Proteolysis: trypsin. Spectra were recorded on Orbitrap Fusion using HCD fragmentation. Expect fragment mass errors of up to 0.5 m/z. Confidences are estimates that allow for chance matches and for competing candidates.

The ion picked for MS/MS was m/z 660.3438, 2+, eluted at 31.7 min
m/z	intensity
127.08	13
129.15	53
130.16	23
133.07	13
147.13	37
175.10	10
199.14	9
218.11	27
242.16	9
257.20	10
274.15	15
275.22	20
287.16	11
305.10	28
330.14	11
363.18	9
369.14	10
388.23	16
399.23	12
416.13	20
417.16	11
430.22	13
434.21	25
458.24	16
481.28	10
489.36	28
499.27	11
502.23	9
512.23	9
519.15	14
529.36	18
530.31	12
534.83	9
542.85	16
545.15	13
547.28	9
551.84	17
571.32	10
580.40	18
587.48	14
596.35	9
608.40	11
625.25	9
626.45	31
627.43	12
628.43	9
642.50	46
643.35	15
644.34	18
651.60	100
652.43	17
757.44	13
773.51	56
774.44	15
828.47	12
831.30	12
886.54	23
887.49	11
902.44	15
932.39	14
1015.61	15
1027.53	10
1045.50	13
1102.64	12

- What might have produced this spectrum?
  1. C[Carbamidomethyl]GSEIFHTLKK (99%)

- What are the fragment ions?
  147.13 is y1, 275.22 is y2, 388.23 is y3, 489.36 is y4, 626.45 is y5, 773.51 is y6, 886.54 is y7, 1015.61 is y8, 1102.64 is y9, 551.84 is y9++, 580.40 is y10++, 218.11 is b2, 305.10 is b3, 434.21 is b4, 547.28 is b5, 831.30 is b7, 932.39 is b8, 1045.50 is b9, 129.15 is y1-H2O, 257.20 is y2-H2O, 608.40 is y5-H2O, 287.16 is b3-H2O, 416.13 is b4-H2O, 1027.53 is b9-H2O, 133.07 is a1, 651.60 is precursor-H2O++, 627.43 is y5 iso1, 774.44 is y6 iso1, 887.49 is y7 iso1